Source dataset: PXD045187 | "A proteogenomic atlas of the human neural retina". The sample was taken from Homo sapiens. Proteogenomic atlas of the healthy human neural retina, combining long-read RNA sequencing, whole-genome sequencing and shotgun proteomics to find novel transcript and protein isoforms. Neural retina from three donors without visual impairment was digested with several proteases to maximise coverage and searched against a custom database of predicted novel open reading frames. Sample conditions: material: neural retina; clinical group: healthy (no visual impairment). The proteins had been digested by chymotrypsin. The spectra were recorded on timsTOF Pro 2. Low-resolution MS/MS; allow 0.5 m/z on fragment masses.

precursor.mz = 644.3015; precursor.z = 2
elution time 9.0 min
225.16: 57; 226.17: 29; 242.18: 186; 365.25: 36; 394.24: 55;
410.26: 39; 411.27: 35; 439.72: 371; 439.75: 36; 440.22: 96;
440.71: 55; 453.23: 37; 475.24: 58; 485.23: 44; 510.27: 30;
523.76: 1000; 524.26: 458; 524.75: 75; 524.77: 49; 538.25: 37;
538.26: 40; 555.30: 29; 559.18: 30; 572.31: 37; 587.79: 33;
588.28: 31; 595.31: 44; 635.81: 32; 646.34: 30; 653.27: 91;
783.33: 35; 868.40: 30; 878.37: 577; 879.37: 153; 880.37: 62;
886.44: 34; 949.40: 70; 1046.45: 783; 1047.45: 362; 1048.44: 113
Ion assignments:
ion	m/z
y3	394.24
y5	538.26
y6	653.27
y8	878.37
y8++	439.72
y9	949.40
y9++	475.24
y10	1046.45
y10++	523.76
y11++	587.79
b2	242.18
b4	410.26
b2-NH3	225.16
y8 13C	879.37
y10 13C	1047.45
Assignment: LQPAPQDSGKSC(cam) (confidence 0.90); alternatively SNHANEKVEM(ox)L (confidence 0.05)
PTMs: carbamidomethylation on C12
Calculated monoisotopic mass: 1286.5925 Da
Error: -3.1 ppm
Intensity explained: 72%
Neutral mass: 1286.588 Da